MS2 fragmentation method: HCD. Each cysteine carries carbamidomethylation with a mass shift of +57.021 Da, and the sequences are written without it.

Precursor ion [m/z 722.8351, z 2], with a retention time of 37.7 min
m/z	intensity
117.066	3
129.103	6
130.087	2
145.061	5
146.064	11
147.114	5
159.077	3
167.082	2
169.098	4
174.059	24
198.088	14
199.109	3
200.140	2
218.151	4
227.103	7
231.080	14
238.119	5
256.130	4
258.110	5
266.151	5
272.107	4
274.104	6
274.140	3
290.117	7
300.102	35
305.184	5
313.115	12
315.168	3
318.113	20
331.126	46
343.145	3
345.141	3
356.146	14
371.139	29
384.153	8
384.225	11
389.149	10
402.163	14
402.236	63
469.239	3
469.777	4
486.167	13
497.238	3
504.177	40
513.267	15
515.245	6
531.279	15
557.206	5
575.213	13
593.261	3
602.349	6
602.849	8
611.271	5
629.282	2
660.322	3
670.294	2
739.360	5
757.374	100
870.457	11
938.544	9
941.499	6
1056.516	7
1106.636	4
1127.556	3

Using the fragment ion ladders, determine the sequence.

Taking the precursor at m/z 722.8351 with its charge of 2+, we get a neutral mass of 1443.656 Da.

Reading the y ions from the C-terminus, with water plus a proton (19.018) as the start:
y1 147.114: +128.096 = K
y2 218.151: +71.037 = A
y3 305.184: +87.033 = S
y4 402.236: +97.052 = P
y5 531.279: +129.043 = E
y6 660.322: +129.043 = E
y7 757.374: +97.052 = P
y8 870.457: +113.083 = L/I
y9 941.499: +71.042 = A
y10 1056.516: +115.017 = D
y11 1127.556: +71.040 = A
What is left from the last y ion to MH+: 317.11 = a gap (could be M + W, in either order)

b series, read from the N-terminus, starting from a proton (1.007):
b1 174.059: +173.052 = M with the terminal +42.01
b2 231.080: +57.021 = G
b3 318.113: +87.033 = S
b4 389.149: +71.036 = A
b5 504.177: +115.028 = D
b6 575.213: +71.036 = A

Record: peptide [Acetyl]-MGSADALPEEPSAK, matched; mass 1443.655 Da, calculated. Telling L from I takes more than these masses.

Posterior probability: 99%
Peak annotations:
int. GS-CO: 117.066
y1-H2O: 129.103
y1-NH3: 130.087
int. GS: 145.061
a1: 146.064
y1: 147.114
int. SA: 159.077
b1: 174.059
int. PE-CO: 199.109
y2-H2O: 200.140
y2: 218.151
int. PE: 227.103
b2: 231.080
int. PSA-H2O: 238.119
int. PSA: 256.130
int. ADA: 258.110
int. SAD: 274.104
a3: 290.117
b3-H2O: 300.102
y3: 305.184
b3: 318.113
int. GSAD: 331.126
int. SADA: 345.141
int. PEE: 356.146
b4-H2O: 371.139
y4-H2O: 384.225
b4: 389.149
y4: 402.236
b5-H2O: 486.167
b5: 504.177
y5-H2O: 513.267
y5: 531.279
b6-H2O: 557.206
b6: 575.213
int. PEEPSA: 611.271
y6: 660.322
b7-H2O: 670.294
y7-H2O: 739.360
y7: 757.374
y8: 870.457
y9: 941.499
y10: 1056.516
y11: 1127.556